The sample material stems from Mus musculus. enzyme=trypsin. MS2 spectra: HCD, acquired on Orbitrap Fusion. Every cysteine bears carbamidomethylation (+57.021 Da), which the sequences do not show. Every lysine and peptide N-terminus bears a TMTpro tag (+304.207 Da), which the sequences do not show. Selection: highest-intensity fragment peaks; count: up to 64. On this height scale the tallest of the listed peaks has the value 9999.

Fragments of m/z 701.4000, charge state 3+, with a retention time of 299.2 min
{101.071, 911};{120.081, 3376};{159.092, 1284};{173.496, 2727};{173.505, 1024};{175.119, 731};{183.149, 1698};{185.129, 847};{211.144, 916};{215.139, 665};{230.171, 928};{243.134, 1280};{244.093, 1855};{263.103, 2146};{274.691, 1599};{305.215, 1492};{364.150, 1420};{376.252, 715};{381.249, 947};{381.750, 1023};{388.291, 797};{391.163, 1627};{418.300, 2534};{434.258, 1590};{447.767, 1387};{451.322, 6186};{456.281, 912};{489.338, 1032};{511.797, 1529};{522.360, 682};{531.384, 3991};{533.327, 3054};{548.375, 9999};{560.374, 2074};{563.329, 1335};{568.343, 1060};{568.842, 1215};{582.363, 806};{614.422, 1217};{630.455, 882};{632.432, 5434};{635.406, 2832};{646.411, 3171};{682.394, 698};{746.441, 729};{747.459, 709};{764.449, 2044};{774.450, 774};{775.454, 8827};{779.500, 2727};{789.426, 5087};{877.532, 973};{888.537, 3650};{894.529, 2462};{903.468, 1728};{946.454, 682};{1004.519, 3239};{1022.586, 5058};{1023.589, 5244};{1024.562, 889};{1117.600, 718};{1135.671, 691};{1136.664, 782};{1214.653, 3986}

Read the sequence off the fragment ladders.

Given a precursor m/z of 701.4000 and a charge of 3+, the neutral mass equals 2101.178 Da.

Starting from water plus a proton (19.018), the y series reads from the C-terminus:
y1 175.119: +156.101 = R
y 563.329: +388.210 = residues not identified by this step
y 789.426: +226.097 = a gap that may be E + P (this step gives no order)
y 903.468: +114.042 = N
y 1004.519: +101.051 = T
y 1117.600: +113.081 = L/I
y 1214.653: +97.053 = P
Last y ion to MH+: 887.53 = residues not identified by this step

Take a proton (1.007) as the start and read the b series from the N-terminus:
b1 434.258: +433.251 = E with the terminal +304.21
b2 533.327: +99.069 = V
b3 646.411: +113.084 = L/I
b4 775.454: +129.043 = E
b5 888.537: +113.083 = L/I

That gives EVLELPLTN{226.097}{388.210}R; these steps do not settle the rest. Each L may be isoleucine.

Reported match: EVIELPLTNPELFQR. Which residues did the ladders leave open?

PE accounts for the 226.097 gap (calc. 226.095).
LFQ accounts for the 388.210 gap (calc. 388.211).
Total: 2101.174 Da calculated, 2101.178 Da from the precursor.

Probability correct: 99%
Peak annotations: 101.07 -> Q immonium | 120.08 -> F immonium | 175.12 -> y1 | 305.22 -> tag ion | 434.26 -> b1 | 533.33 -> b2 | 563.33 -> y4 | 646.41 -> b3 | 747.46 -> a4 | 775.45 -> b4 | 789.43 -> y6 | 888.54 -> b5 | 903.47 -> y7 | 1004.52 -> y8 | 1117.60 -> y9 | 1214.65 -> y10